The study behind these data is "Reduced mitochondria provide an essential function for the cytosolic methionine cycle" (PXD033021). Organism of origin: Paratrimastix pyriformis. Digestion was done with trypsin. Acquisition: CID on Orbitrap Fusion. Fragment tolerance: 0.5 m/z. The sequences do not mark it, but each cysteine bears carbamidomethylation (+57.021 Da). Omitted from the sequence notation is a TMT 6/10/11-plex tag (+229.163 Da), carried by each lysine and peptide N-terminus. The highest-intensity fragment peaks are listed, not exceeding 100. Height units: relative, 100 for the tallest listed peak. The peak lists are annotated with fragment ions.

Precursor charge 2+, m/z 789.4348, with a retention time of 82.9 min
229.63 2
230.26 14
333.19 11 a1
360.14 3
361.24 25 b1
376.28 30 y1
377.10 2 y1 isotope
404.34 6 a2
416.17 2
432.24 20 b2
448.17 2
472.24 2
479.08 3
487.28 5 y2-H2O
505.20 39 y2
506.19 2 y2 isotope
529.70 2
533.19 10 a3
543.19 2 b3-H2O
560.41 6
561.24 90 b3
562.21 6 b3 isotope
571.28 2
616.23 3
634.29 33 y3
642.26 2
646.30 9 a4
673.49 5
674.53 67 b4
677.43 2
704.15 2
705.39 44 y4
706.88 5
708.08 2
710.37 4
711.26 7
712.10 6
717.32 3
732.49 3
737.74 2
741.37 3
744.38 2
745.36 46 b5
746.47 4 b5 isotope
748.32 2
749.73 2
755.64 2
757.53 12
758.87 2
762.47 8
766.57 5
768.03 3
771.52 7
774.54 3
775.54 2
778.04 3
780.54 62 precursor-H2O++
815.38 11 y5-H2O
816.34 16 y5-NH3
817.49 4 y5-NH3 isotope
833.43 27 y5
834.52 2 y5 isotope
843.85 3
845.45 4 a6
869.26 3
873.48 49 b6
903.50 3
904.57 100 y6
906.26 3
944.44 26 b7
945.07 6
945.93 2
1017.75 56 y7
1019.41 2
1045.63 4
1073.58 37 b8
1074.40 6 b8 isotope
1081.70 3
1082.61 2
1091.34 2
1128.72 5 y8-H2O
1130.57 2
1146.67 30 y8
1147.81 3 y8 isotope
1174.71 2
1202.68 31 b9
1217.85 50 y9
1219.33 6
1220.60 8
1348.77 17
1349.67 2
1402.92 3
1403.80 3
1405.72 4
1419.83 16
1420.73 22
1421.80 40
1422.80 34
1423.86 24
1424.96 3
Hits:
* MAEIAQAEEK | 99%
Molecular formula: C62[13C]8H118N14[15N]2O22S; Calculated monoisotopic mass: 1576.8536 Da; Precursor error: +0.9 ppm; Taxon: Paratrimastix pyriformis; Precursor neutral mass: 1576.855 Da; Residues the ladder does not order: none